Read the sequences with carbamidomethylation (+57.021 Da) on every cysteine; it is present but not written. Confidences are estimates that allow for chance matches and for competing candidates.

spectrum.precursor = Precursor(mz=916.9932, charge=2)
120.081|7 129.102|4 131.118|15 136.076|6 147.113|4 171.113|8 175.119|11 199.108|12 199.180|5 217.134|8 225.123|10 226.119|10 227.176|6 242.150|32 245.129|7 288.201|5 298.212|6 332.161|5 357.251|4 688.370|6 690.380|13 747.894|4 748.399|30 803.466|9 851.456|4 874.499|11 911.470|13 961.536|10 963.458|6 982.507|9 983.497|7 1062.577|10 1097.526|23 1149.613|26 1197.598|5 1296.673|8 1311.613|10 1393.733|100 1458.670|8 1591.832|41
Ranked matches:
* LQPTPFSTSALSSVELR, 0.99
Modified residues: none
Formula: C81H133N21O27
Monoisotopic mass: 1831.9680 Da
Precursor mass error: +2.1 ppm
Explained intensity: 68%
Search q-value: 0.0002
Protein: Nucleoporin, putative (Tb11.03.0140, Q387F2)
Residues: 647-663
Peaks accounted for:
  120.081 Imm-F
  171.113 internal PT-CO
  175.119 y1
  199.108 internal PT
  217.134 internal PF-CO
  225.123 b2-NH3
  226.119 internal QP
  242.150 b2
  245.129 internal PF
  288.201 y2
  332.161 internal PFS
  688.370 y13-H2O²⁺
  690.380 y6
  747.894 y14²⁺
  803.466 y7
  874.499 y8
  961.536 y9
  1062.577 y10
  1149.613 y11
  1296.673 y12
  1393.733 y13
  1591.832 y15

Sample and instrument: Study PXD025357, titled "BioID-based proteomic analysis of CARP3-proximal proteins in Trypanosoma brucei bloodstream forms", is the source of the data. The sample was prepared from Trypanosoma brucei. Experimental condition: material: cells; time: bloodstream form. Proteolytic enzyme: trypsin. Note that the instrument was Q Exactive. Multiply charged fragments may be listed at their singly charged m/z, since the data were charge-deconvoluted.